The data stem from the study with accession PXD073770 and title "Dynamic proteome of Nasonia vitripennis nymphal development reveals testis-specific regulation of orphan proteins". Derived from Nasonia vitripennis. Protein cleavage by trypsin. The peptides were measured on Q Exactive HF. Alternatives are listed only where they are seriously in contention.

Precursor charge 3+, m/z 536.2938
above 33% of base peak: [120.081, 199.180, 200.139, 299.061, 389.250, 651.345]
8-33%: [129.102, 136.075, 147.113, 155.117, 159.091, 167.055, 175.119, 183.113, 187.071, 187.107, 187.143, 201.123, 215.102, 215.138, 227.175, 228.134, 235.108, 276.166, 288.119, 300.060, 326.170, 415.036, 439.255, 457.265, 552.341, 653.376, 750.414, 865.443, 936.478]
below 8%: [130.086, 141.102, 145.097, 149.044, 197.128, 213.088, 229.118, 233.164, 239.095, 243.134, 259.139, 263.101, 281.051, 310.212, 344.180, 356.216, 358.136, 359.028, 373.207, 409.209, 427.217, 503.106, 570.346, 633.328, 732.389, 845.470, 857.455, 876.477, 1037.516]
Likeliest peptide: LIETLTADVDFLTR [very high]
Order not fixed by the main ion series: D10-F11
Annotated peaks:
120.08 → imm. F
175.12 → y1
187.07 → internal AD
187.11 → internal DV-CO
187.14 → internal TL-CO
197.13 → internal TL-H2O
199.18 → a2
215.10 → internal DV
215.14 → internal TL
227.18 → b2
235.11 → internal DF-CO
243.13 → internal IE
259.14 → y2-NH3
263.10 → internal DF
276.17 → y2
288.12 → internal TAD
326.17 → internal IET-H2O
344.18 → internal IET
356.22 → b3
389.25 → y3
439.26 → b4-H2O
457.27 → b4
552.34 → b5-H2O
570.35 → b5
651.35 → y5
750.41 → y6
857.46 → b8
865.44 → y7
936.48 → y8
1037.52 → y9